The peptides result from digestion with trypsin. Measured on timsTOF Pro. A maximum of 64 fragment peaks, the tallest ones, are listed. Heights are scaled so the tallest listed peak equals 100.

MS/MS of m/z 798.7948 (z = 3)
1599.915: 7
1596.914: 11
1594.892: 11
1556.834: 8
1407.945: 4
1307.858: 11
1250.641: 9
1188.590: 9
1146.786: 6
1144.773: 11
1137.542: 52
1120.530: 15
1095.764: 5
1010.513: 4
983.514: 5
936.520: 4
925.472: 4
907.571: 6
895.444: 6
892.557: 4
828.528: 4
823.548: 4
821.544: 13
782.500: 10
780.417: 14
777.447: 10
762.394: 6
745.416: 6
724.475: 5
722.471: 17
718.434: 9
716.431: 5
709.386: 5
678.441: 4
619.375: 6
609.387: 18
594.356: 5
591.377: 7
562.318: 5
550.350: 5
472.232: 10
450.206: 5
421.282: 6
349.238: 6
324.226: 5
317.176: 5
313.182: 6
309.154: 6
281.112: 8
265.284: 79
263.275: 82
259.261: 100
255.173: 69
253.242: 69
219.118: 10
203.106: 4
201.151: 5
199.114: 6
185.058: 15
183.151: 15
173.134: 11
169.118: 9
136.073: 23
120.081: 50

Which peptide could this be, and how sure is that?
[+304.2071]-EQFADNQIPLLVIGTK[+304.2071], 90%

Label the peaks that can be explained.
  1137.542 b7
  120.081 imm(F)
  609.387 y3
  722.471 y4
  1120.530 b7-NH3
  780.417 b4
  821.544 y5
  1144.773 y8
  1250.641 b8
  1556.834 b11-NH3
  591.377 y3-H2O
  895.444 b5
  562.318 b2
  324.226 IPL internal
  709.386 b3

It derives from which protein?
Rab-like protein 3 (Rabl3, A0A061I233), residues 133 to 148.

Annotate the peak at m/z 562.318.
The ion b2 gives the peak at m/z 562.318; it corresponds to the first 2 residues (EQ), charge 1+.